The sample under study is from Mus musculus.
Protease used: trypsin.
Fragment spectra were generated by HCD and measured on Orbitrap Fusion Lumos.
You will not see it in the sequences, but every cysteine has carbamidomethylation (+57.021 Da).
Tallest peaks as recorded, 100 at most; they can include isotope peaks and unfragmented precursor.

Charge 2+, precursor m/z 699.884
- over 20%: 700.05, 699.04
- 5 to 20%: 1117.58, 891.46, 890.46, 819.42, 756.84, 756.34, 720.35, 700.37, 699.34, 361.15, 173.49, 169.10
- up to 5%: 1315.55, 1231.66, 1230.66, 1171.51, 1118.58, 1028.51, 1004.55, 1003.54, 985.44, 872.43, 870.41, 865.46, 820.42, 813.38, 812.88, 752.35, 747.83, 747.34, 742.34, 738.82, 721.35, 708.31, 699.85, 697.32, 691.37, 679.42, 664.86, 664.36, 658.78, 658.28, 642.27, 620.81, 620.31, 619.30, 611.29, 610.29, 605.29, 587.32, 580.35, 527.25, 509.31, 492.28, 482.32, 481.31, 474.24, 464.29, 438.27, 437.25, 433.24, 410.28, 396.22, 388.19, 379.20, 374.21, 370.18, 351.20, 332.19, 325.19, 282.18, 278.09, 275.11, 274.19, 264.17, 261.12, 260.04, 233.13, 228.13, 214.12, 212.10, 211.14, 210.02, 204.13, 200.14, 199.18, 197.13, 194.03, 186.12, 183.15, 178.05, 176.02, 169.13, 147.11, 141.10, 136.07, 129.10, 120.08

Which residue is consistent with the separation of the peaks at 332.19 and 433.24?
The gap equals 101.05 and corresponds to threonine (T), which has a residue mass of 101.05.

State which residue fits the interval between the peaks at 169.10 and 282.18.
Taking the difference yields 113.08, in agreement with leucine or isoleucine (L/I), residue mass 113.08.

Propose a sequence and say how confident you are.
APLNIAVTGETGAGK
Match confidence: very strong, 99%
Lower-ranked matches: none

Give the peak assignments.
y(1)-H2O 129.10, a(2) 141.10, y(1) 147.11, b(2) 169.10, y(2)-H2O 186.12, y(2) 204.13, b(3)-H2O 264.17, b(3) 282.18, internal PLN 325.19, y(4) 332.19, b(4)-NH3 379.20, b(4) 396.22, y(5) 433.24, internal PLNI 438.27, a(5) 481.31, a(5) isotope 482.32, b(5)-NH3 492.28, b(5) 509.31, b(6) 580.35, y(7) 619.30, y(7) isotope 620.31, y(14)++ 664.36, y(14)++ isotope 664.86, b(7) 679.42, precursor-NH3++ 691.37, y(8) 720.35, y(8) isotope 721.35, y(9) 819.42, y(9) isotope 820.42, y(10)-H2O 872.43, y(10) 890.46, y(10) isotope 891.46, y(11) 1003.54, y(11) isotope 1004.55, y(12) 1117.58, y(12) isotope 1118.58, y(13) 1230.66, y(13) isotope 1231.66
Likely interfering peptide: NVM(ox)LLPVGSADDGAHSQNEK (3+, m/z 700.00): b(2) 214.12, b(3) 361.15, b(4) 474.24, b(5) 587.32, y(5) 605.29, y(6) 742.34, y(7) 813.38, y(8) 870.41, y(13) 1315.55